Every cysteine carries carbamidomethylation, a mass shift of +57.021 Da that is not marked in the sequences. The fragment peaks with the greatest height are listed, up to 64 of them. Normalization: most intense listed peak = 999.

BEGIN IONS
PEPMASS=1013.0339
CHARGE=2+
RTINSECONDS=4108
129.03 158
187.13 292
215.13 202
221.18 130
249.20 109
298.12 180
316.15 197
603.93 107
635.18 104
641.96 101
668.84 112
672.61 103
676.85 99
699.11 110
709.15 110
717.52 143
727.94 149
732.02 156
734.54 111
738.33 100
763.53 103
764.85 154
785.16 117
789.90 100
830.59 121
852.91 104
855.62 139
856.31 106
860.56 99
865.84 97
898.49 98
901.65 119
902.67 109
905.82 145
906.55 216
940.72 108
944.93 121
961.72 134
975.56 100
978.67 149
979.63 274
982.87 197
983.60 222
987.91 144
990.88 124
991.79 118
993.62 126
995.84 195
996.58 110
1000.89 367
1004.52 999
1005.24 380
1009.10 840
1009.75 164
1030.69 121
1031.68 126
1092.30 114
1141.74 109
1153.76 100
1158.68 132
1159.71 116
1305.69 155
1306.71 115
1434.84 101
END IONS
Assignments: 187.13: a2, 215.13: b2, 298.12: b3-H2O, 316.15: b3, 717.52: y6 or y12++, 830.59: y7, 855.62: y14++, 901.65: y8, 1004.52: precursor-H2O++, 1030.69: y9, 1158.68: y10, 1159.71: y10 M+1, 1305.69: y11, 1306.71: y11 M+1
Interpretation: TITFEQFQEALEELAKK (prob. 0.99)
Calculated monoisotopic mass: 2024.0466 Da; Precursor mass error: +3.3 ppm; Bond coverage: 7 of 16; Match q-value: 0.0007; Taxon: Mus musculus; Observed mass: 2024.053 Da; Order not fixed by the main ion series: T1-I2, F4-Q6, L11-K17

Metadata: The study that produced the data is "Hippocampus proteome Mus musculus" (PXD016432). Organism: Mus musculus. Cleavage enzyme: trypsin. Mass spectrometer: Orbitrap Fusion ETD. Fragmentation method: HCD. Fragment masses are of low resolution, good to about 0.5 m/z.